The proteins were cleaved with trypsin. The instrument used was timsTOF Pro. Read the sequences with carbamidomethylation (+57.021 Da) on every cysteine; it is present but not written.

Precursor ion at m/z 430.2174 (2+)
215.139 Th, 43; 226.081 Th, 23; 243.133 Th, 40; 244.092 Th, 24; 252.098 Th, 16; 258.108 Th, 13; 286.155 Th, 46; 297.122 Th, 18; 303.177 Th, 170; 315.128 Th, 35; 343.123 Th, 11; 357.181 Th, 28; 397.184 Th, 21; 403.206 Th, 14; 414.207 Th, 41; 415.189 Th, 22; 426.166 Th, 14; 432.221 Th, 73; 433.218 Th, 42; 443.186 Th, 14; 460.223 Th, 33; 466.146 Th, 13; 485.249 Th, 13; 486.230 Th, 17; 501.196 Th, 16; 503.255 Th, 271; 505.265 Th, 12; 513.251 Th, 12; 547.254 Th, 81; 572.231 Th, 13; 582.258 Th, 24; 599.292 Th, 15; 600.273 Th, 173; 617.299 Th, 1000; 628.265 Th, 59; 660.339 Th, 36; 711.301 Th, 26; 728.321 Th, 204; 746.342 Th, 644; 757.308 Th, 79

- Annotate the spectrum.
  303.177: y3; 432.221: y4; 503.255: y5; 617.299: y6; 746.342: y7; 243.133: b2; 357.181: b3; 286.155: y3-NH3; 414.207: y4-H2O; 415.189: y4-NH3; 485.249: y5-H2O; 486.230: y5-NH3; 599.292: y6-H2O; 600.273: y6-NH3; 728.321: y7-H2O; 215.139: a2; 226.081: internal EN-H2O; 244.092: internal EN; 258.108: internal AEG; 315.128: internal ENA

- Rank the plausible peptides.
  {"IENAEGAR": 0.99}

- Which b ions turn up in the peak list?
  b2 and b3.

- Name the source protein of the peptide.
  Chaperone protein DnaK (dnaK, P20442), residues 27 to 34.